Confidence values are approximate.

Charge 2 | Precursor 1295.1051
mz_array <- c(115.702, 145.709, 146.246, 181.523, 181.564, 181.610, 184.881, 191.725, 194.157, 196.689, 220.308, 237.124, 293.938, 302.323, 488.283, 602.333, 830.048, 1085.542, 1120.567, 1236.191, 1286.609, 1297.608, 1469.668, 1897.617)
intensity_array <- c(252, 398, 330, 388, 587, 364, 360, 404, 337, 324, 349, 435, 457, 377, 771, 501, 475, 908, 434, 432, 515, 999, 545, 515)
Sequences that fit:
1) TYTESYIARPDGDC[Carbamidomethyl]ASSLNGGNIK | 0.60
Observed mass: 2588.196 Da
Fragment matches: 488.28 [y5], 602.33 [y6], 1120.57 [y11], 1085.54 [b9], 1297.61 [b11], 1469.67 [b13], 237.12 [a2], 1286.61 [precursor-NH3²⁺]

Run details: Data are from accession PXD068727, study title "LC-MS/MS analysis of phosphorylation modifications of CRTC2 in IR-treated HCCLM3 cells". The sample originates from Homo sapiens. Sample details: strain: HCCLM3; material: cells; treatment: ionizing irradiation; extract: CRTC2 pull-down, tryptic digest. The enzyme used for digestion was trypsin. The measurements used Orbitrap Eclipse as the mass spectrometer and HCD for fragmentation.